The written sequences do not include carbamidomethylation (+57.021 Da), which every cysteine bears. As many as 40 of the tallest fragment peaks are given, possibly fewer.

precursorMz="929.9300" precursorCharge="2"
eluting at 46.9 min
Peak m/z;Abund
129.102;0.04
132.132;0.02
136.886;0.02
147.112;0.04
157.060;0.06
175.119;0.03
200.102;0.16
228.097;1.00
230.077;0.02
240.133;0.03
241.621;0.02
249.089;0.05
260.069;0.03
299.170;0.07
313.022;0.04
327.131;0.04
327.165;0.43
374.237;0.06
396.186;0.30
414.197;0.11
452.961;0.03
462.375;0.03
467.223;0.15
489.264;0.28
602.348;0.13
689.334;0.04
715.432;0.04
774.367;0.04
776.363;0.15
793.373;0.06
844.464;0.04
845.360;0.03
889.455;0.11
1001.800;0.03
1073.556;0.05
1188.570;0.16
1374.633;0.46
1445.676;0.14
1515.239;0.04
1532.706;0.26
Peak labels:
mz,ion
147.112,y(1) +K
374.237,y(3) +NL
489.264,y(4) +D
602.348,y(5) +I
715.432,y(6) +L
1188.570,y(10)
1374.633,y(12) +GE
1445.676,y(13) +A
1532.706,y(14) +S
157.060,b(2) +(ac)-GG
228.097,b(3) +A
327.165,b(4) +V
414.197,b(5) +S
129.102,y(1)-H2O
396.186,b(5)-H2O
467.223,b(6)-H2O
200.102,a(3)
299.170,a(4)
230.077,int(DN)
Possible peptides:
1) (ac)-GGAVSAGEDNDELIDNLK	fairly high, 90%
Chemical formula: C76H123N21O33 | Monoisotopic mass: 1857.8592 Da | Error: -7.4 ppm | Intensity explained: 81%

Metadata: The specimen is from Homo sapiens. Proteins were cut into peptides with trypsin. Fragmentation was done with HCD.